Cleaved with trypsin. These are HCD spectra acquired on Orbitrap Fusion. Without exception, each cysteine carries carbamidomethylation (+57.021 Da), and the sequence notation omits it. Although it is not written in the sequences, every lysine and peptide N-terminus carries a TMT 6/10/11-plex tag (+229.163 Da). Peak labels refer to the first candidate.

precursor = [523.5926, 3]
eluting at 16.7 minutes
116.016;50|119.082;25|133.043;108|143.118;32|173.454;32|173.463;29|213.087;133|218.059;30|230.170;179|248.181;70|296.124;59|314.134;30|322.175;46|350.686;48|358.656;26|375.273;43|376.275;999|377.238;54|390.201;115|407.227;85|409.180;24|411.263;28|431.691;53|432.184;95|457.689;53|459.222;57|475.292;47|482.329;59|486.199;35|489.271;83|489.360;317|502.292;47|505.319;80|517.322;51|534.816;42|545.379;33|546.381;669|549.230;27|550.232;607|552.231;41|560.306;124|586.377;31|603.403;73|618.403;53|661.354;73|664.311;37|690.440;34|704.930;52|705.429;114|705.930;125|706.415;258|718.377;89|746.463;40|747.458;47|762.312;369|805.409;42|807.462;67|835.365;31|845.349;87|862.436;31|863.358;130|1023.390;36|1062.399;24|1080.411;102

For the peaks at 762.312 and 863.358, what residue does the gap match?
The gap amounts to 101.046; the matching residue is threonine (T) at residue mass 101.048.

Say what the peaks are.
376.275  y1
489.360  y2
546.381  y3
706.415  y4
807.462  y5
390.201  b1
550.232  b2
762.312  b4
863.358  b5
1023.390  b6
1080.411  b7
845.349  b5-H2O
1062.399  b7-H2O
835.365  a5
213.087  internal PD
218.059  internal CG
296.124  internal PDT-H2O
314.134  internal PDT
133.043  immonium C(cam)
230.170  cleaved tag

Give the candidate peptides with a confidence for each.
1. CCPDTCGIK (confidence 0.99)

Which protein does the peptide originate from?
Antileukoproteinase (SLPI, P03973), residues 63 to 71.

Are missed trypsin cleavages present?
There are none.